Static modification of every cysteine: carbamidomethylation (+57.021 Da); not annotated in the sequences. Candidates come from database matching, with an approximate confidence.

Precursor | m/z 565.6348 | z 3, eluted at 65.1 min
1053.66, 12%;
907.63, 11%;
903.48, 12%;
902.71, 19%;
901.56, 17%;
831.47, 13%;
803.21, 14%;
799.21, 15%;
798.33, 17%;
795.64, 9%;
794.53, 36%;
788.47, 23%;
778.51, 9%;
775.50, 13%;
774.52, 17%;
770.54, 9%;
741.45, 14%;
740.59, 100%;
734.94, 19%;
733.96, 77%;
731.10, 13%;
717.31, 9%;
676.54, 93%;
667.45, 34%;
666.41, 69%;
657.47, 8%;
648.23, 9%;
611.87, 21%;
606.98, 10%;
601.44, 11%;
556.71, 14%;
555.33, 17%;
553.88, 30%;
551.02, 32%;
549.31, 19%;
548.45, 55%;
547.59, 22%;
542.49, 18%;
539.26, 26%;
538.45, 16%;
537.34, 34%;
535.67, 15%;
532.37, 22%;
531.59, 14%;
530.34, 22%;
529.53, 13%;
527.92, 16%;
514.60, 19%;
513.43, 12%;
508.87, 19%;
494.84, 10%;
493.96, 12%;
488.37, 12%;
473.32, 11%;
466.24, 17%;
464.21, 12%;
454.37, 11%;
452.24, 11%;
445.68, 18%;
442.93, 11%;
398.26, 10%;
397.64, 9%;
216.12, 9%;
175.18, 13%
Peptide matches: {"TNKEIMAIKEAYQR": 0.99}
Error: +0.3 ppm; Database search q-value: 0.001; Stretches of unproven order: T1-N2, M6-A7, Y12-Q13
Assigned peaks: [(175.18, "y1"), (216.12, "b2"), (454.37, "y7^2"), (466.24, "y3"), (473.32, "b4"), (537.34, "y4"), (538.45, "y4 iso1"), (555.33, "y9^2"), (611.87, "y10^2"), (666.41, "y5"), (667.45, "y5 iso1"), (676.54, "y11^2"), (740.59, "y12^2"), (788.47, "b7"), (794.53, "y6"), (795.64, "y6 iso1"), (901.56, "b8"), (907.63, "y7")]

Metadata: The sample analysed here came from Canis lupus familiaris. The sample: strain: MDCK; material: extracellular vesicles from conditioned medium; medium: MEM with 5% exosome-depleted FBS; extract: ultracentrifugation pellet, tryptic digest. Protein digestion was performed with trypsin. For these measurements the instrument was LTQ Orbitrap Elite. Fragment masses are of low resolution, good to about 0.5 m/z.